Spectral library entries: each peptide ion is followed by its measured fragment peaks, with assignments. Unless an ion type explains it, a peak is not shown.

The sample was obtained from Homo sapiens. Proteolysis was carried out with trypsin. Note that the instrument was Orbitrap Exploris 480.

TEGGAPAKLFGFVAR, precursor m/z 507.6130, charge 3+
120.0806	19	F immonium
141.1024	12	AP-CO internal
169.0974	15	AP internal
175.1195	23	y1
200.1391	9	AK internal
203.1025	100	a2
231.0977	30	b2
297.1920	24	PAK internal
410.2789	13	PAKL internal
469.2821	18	y8 2+
492.2846	9	y4
549.3116	24	y5
553.3291	28	y10 2+
553.8310	30	y10 2+ M+1
645.8693	55	y13 2+
696.3848	60	y6
710.3852	11	y14 2+
809.4714	60	y7
937.5652	12	y8
1008.5936	11	y9
1105.6527	15	y10
Assignment confidence: 99%

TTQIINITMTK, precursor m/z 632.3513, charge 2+
129.1028	44	y1-H2O
130.0863	62	y1-NH3
147.1128	42	y1
175.1077	32	a2
185.0914	40	b2-H2O
203.1035	19	b2
214.1560	15	QI-CO internal
228.1348	17	IN internal
230.1139	21	TQ internal
233.0935	26	TM internal
242.1508	15	QI internal
248.1603	19	y2
313.1521	32	b3-H2O
331.1625	24	b3
379.2003	19	y3
444.2452	14	b4
480.2531	38	y4
522.2986	43	y9-H2O 2+
707.3751	52	y6
820.4623	100	y7
933.5398	41	y8
1061.6045	28	y9
Assignment confidence: 99%